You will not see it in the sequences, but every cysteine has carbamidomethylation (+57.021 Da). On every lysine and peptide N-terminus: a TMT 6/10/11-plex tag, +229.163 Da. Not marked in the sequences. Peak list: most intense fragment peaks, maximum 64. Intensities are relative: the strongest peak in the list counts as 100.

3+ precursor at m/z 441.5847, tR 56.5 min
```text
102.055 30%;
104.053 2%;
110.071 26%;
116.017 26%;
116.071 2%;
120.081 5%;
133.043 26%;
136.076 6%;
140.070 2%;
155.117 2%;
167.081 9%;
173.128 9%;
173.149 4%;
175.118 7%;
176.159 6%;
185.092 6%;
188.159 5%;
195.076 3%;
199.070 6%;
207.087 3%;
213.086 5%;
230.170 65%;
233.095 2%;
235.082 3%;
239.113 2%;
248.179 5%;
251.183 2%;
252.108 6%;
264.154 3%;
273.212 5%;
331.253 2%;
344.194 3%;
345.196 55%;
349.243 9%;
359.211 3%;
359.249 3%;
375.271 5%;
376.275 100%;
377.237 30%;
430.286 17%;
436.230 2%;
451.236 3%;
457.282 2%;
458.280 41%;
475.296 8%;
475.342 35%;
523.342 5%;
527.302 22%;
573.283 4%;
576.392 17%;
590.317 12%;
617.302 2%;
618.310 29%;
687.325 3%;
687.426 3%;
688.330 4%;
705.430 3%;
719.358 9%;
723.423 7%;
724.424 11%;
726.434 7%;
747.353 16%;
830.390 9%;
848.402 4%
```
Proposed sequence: DLCETVK - very strong, 99%
Elemental formula: C51[13C]8H101N11[15N]2O18S
Monoisotopic mass: 1321.7317 Da
Precursor error: +0.4 ppm
Matched intensity: 61%
Annotated peaks: 102.055 [immonium E], 133.043 [immonium C(cam)], 230.170 [intact tag], 345.196 [b1], 359.249 [y1-NH3], 376.275 [y1], 430.286 [a2], 458.280 [b2], 475.342 [y2], 576.392 [y3], 590.317 [a3], 618.310 [b3], 687.426 [y4-H2O], 705.430 [y4], 719.358 [a4], 747.353 [b4], 830.390 [b5-H2O], 848.402 [b5]

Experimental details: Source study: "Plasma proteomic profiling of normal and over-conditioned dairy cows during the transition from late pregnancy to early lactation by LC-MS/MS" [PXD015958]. Biological source: Bos taurus. The protein sample was treated with trypsin for digestion. The instrument was Q Exactive Plus.